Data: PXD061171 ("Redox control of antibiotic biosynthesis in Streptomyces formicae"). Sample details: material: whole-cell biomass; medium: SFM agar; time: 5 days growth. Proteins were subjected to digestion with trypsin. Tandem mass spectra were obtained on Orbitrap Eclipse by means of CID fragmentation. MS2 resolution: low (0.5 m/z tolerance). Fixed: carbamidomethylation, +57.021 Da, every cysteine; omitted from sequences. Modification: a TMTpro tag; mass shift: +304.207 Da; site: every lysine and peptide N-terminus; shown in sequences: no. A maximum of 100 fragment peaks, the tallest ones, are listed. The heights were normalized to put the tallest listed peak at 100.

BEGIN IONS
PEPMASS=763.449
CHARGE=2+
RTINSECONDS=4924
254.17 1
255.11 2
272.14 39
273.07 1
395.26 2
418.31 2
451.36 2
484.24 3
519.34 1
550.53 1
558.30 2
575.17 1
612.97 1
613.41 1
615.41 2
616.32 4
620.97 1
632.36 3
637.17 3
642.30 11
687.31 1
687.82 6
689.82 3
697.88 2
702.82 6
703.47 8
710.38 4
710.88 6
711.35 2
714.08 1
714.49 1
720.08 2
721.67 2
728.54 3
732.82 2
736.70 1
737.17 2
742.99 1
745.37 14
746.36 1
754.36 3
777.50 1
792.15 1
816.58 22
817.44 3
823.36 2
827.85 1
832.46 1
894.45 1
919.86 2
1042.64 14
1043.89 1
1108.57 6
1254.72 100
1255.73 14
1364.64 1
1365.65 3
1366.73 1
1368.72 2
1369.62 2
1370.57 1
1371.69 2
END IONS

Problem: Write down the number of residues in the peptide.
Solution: 11 residues long.

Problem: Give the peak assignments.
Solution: [(272.14, "y2 +PR"), (484.24, "y4 +PD"), (710.38, "y6 +PE"), (1108.57, "y10"), (418.31, "b1 +L"), (632.36, "b3 +TL"), (703.47, "b4 +A"), (816.58, "b5 +L"), (1042.64, "b7 +PE"), (1254.72, "b9 +PD"), (754.36, "parent-H2O++"), (817.44, "b5 isotope"), (1255.73, "b9 isotope")]

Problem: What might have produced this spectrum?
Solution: LTLALPEPDPR
Match confidence: secure
Other contenders: none found

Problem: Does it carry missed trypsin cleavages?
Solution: Missed sites: 0.

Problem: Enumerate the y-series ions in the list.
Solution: y2, y4, y6 and y10.